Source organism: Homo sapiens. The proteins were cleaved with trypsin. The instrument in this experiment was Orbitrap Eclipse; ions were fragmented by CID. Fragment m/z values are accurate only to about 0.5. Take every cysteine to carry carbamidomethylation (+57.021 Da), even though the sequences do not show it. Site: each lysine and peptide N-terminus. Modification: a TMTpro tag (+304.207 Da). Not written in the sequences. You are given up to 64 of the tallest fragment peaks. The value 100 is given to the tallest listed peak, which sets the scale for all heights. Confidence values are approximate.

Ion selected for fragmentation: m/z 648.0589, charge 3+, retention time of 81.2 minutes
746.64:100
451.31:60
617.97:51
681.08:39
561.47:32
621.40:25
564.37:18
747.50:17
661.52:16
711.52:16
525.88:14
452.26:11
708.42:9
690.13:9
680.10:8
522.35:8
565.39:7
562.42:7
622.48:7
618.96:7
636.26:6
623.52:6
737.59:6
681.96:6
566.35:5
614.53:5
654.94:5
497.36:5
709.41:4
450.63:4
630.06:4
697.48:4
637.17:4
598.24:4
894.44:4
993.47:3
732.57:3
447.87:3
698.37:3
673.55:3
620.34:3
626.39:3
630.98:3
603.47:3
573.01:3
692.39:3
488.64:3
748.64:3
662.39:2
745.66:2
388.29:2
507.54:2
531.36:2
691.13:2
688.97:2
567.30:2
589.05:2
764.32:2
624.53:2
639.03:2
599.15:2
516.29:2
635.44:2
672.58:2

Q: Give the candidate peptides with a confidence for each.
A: SLNFGAVGALSGIK, 0.99

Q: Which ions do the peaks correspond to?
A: 451.31 = y1+; 564.37 = y2+; 621.40 = y3+; 708.42 = y4+; 894.44 = b6+; 993.47 = b7+; 525.88 = b8++; 561.47 = b9++; 617.97 = b10++; 661.52 = b11++; 690.13 = b12++; 746.64 = b13++; 681.08 = b12-H2O++; 452.26 = y1+ 13C; 565.39 = y2+ 13C; 622.48 = y3+ 13C; 709.41 = y4+ 13C

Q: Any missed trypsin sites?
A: Missed cleavages: none.

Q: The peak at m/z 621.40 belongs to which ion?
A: Ion y3+ is the peak at m/z 621.40: the last 3 residues (GIK), charge 1+.